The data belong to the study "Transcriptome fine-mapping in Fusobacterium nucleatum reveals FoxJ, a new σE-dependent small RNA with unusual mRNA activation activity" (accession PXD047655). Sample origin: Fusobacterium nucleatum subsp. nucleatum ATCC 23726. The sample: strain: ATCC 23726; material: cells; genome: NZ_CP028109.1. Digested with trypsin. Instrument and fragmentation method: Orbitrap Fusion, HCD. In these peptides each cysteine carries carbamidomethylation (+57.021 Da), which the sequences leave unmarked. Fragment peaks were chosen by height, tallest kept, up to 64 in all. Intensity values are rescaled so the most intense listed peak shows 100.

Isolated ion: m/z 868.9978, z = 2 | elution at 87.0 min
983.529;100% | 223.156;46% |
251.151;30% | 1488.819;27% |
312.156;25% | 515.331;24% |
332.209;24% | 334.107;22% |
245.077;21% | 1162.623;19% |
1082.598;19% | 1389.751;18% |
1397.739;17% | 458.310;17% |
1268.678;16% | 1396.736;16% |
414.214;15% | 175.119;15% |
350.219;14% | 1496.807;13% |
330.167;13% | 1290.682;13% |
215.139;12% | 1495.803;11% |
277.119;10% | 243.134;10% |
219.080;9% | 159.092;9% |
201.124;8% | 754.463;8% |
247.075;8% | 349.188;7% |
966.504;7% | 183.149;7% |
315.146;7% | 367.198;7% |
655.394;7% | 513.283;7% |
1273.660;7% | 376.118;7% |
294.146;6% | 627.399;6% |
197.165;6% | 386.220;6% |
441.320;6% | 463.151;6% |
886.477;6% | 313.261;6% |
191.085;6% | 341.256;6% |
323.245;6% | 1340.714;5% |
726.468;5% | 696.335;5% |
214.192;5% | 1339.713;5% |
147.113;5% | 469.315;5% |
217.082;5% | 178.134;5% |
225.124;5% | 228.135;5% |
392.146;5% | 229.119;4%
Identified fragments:
159.092,Imm-W
175.119,y1
214.192,a2
228.135,internal VGA
313.261,a3
315.146,internal GAW
323.245,b3-H2O
341.256,b3
414.214,internal VGAW
441.320,a5
469.315,b5
515.331,y4
627.399,a6
655.394,b6
726.468,a7
754.463,b7
886.477,y8
966.504,y9-NH3
983.529,y9
1082.598,y10
1268.678,y11
1339.713,y12
1340.714,y12 isotope
1396.736,y13
1397.739,y13 isotope
1495.803,y14
1496.807,y14 isotope
ID: KIVGAWVPGQADNLLR
Assignment confidence: very strong, 99%
Elemental formula: C79H129N23O21
Monoisotopic mass: 1735.9733 Da
Bond coverage: 9 of 15
Source protein: Glutaconyl-CoA decarboxylase subunit alpha (gcdA, D5RC23)
Residues: 114-129
Taxon: Fusobacterium nucleatum
Order not shown by the fragments: K1-I2, G9-D12, N13-L15